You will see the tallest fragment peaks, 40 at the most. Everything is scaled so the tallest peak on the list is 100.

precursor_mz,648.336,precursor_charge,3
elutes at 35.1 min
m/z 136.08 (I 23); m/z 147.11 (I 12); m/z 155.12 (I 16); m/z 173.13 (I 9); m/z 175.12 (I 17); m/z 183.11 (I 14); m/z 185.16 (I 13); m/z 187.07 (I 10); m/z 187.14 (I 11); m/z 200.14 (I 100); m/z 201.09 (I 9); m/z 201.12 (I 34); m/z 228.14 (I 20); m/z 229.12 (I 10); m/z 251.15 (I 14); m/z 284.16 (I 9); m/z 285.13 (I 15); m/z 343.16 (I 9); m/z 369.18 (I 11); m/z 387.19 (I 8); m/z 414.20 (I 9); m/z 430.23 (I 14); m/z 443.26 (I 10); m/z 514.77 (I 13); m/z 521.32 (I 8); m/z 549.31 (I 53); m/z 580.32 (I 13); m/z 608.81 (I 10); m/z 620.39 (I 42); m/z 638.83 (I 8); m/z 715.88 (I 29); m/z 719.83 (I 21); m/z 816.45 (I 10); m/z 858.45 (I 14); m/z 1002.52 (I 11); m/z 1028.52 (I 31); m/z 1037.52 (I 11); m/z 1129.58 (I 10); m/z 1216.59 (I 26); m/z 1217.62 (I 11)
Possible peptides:
#1 NIDAVTISTPDHVHGPAAK (confidence 0.99)
Matched intensity: 53% | Bond coverage: 11 of 18
Annotation:
m/z 136.08 (I 23) (?); m/z 147.11 (I 12) (y1); m/z 155.12 (I 16) (?); m/z 173.13 (I 9) (?); m/z 175.12 (I 17) (?); m/z 183.11 (I 14) (?); m/z 185.16 (I 13) (?); m/z 187.07 (I 10) (int. DA); m/z 187.14 (I 11) (?); m/z 200.14 (I 100) (a2); m/z 201.09 (I 9) (?); m/z 201.12 (I 34) (y2-NH3); m/z 228.14 (I 20) (b2); m/z 229.12 (I 10) (int. ID); m/z 251.15 (I 14) (?); m/z 284.16 (I 9) (?); m/z 285.13 (I 15) (?); m/z 343.16 (I 9) (b3); m/z 369.18 (I 11) (?); m/z 387.19 (I 8) (int. DAVT); m/z 414.20 (I 9) (b4); m/z 430.23 (I 14) (?); m/z 443.26 (I 10) (y5); m/z 514.77 (I 13) (y10(2+)); m/z 521.32 (I 8) (?); m/z 549.31 (I 53) (?); m/z 580.32 (I 13) (y6); m/z 608.81 (I 10) (y12(2+)); m/z 620.39 (I 42) (?); m/z 638.83 (I 8) (?); m/z 715.88 (I 29) (y14(2+)); m/z 719.83 (I 21) (?); m/z 816.45 (I 10) (y8); m/z 858.45 (I 14) (y17(2+)); m/z 1002.52 (I 11) (?); m/z 1028.52 (I 31) (y10); m/z 1037.52 (I 11) (?); m/z 1129.58 (I 10) (y11); m/z 1216.59 (I 26) (y12); m/z 1217.62 (I 11) (?)

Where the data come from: Sample origin: Maribacter sp. MAR_2009_72. The sample: strain: MAR_2009_72 (DSM 29384); material: cells; medium: HaHa_100V with 0.3 g/L casamino acids; treatment: galactose; dose: 2 g/L; time: harvest at OD600 0.25. Cleavage enzyme: trypsin. How were the spectra acquired? On Q Exactive HF, using HCD.